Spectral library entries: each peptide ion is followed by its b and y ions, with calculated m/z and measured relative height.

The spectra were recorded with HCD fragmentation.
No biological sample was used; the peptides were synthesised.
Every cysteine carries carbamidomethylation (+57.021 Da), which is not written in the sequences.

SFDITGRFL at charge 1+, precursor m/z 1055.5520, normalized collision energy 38
235.108 28 b2
279.170 13 y2
350.135 100 b3
463.219 5 b4
492.293 10 y4
564.266 5 b5
593.341 24 y5
706.425 43 y6
777.389 14 b7
924.457 3 b8

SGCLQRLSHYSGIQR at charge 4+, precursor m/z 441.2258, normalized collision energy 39
145.061 17 b2
175.119 38 y1
303.178 12 y2
305.091 5 b3
416.262 6 y3
430.722 4 y7(2+)
473.283 35 y4
560.315 100 y5
601.790 2 b10(2+)
608.831 4 y10(2+)
672.860 10 y11(2+)
702.335 2 b6
723.378 56 y6
729.402 12 y12(2+)
815.419 15 b7
860.437 6 y7
902.451 3 b8
947.469 5 y8
1060.553 3 y9

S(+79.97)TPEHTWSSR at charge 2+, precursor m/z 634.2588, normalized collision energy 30
175.119 8 y1
262.151 7 y2
349.183 9 y3
387.188 18 y6(2+)
451.709 3 y7(2+)
500.236 100 y8(2+)
535.262 24 y4
550.760 20 y9(2+)
636.310 38 y5
773.369 29 y6
902.411 28 y7
999.464 18 y8

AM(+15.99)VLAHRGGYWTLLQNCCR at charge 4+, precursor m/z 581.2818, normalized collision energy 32
175.119 14 y1
219.080 18 b2
318.148 12 b3
335.150 12 y2
369.145 4 y5(2+)
431.232 2 b4
455.240 2 b9(2+)
495.180 25 y3
536.771 18 b10(2+)
609.223 100 y4
629.811 30 b11(2+)
639.328 31 b6
680.335 83 b12(2+)
736.877 31 b13(2+)
737.282 88 y5
793.419 4 b14(2+)
850.366 35 y6
963.450 9 y7
1072.536 2 b10

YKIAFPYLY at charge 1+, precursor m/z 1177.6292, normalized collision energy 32
182.081 4 y1
292.166 75 b2
295.165 42 y2
405.250 43 b3
458.229 13 y3
476.287 49 b4
555.281 100 y4
623.355 90 b5
702.350 46 y5
720.408 11 b6
883.471 15 b7
996.555 21 b8
1014.566 3 y8

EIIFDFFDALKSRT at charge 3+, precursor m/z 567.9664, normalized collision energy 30
243.134 19 b2
338.211 11 y6(2+)
356.218 2 b3
363.199 9 y3
395.725 4 y7(2+)
469.259 14 y8(2+)
491.294 10 y4
542.793 35 y9(2+)
600.306 69 y10(2+)
604.378 7 y5
673.841 100 y11(2+)
675.415 11 y6
730.383 38 y12(2+)
790.442 15 y7
937.510 9 y8
1084.579 3 y9
1199.605 5 y10

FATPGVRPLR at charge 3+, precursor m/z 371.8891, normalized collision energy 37
175.119 100 y1
219.113 21 b2
271.182 9 y4(2+)
288.203 8 y2
320.716 5 y5(2+)
349.227 21 y6(2+)
385.256 36 y3
397.753 74 y7(2+)
448.277 15 y8(2+)
483.796 18 y9(2+)
541.357 8 y4
697.447 4 y6
794.500 8 y7

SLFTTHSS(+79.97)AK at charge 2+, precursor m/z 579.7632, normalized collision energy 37
147.113 39 y1
201.123 100 b2
218.150 13 y2
348.192 15 b3
406.171 3 y7(2+)
449.239 3 b4
472.180 3 y4
479.705 3 y8(2+)
609.239 11 y5
687.346 6 b6
710.287 17 y6
811.335 18 y7
958.403 16 y8